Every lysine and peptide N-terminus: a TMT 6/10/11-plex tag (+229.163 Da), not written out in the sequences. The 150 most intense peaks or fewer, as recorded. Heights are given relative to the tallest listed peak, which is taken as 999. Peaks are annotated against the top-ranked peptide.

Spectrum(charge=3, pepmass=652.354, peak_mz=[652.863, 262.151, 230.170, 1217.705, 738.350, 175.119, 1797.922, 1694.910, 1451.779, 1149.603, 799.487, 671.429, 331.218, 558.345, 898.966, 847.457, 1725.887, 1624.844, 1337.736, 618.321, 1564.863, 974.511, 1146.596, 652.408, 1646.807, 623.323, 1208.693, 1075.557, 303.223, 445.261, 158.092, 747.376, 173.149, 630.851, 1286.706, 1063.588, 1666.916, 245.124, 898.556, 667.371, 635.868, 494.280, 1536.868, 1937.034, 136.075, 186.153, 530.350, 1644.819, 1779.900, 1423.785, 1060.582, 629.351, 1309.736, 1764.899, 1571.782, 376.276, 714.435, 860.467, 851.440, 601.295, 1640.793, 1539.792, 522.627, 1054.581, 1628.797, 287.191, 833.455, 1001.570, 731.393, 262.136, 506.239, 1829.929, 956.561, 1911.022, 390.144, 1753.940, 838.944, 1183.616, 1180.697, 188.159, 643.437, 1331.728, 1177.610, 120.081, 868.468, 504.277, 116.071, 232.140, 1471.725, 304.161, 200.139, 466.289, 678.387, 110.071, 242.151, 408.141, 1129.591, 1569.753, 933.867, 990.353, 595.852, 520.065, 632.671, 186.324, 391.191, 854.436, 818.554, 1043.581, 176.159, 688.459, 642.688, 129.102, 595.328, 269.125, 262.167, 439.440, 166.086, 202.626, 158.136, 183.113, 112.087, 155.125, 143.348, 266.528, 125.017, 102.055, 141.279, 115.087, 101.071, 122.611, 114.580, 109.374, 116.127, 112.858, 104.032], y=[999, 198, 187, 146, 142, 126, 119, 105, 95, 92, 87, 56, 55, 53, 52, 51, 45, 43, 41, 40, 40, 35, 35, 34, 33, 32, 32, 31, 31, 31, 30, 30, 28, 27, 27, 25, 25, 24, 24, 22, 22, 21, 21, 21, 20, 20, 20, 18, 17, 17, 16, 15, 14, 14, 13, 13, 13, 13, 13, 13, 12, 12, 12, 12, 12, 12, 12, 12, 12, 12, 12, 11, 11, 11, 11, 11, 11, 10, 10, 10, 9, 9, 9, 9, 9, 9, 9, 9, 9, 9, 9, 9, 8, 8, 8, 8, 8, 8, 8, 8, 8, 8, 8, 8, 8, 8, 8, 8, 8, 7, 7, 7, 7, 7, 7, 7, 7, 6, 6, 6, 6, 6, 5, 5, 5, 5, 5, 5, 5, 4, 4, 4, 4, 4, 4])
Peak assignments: 175.119 is y1, 262.151 is y2, 391.191 is y3, 504.277 is y4, 618.321 is y5, 1217.705 is y8, 731.393 is y10++, 1624.844 is y11, 331.218 is b1, 494.280 is b2, 623.323 is b3, 738.350 is b4, 851.440 is b5, 1208.693 is b6, 1337.736 is b7, 1451.779 is b8, 1564.863 is b9, 847.457 is b10++, 158.092 is y1-NH3, 245.124 is y2-NH3, 601.295 is y5-NH3, 838.944 is b10-NH3++, 303.223 is a1, 466.289 is a2, 595.328 is a3, 1180.697 is a6, 1309.736 is a7, 1423.785 is a8, 1536.868 is a9, 408.141 is internal YED, 714.435 is internal LKEN, 102.055 is imm. E, 112.087 is imm. R-NH3, 136.075 is imm. Y, 230.170 is intact tag
Assignment: TYEDLKENLESR
ID confidence: 0.99
PTMs: only the fixed ones
Molecular formula: C79[13C]8H141N19[15N]2O29
Intensity explained: 36%
Cleavages seen: 11 of 11
Measured neutral mass: 1954.040 Da

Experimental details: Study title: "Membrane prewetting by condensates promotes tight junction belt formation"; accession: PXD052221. Organism: Canis lupus familiaris. Sample details: strain: MDCK-II. The protease here was trypsin. Spectrometer: Orbitrap Fusion Lumos.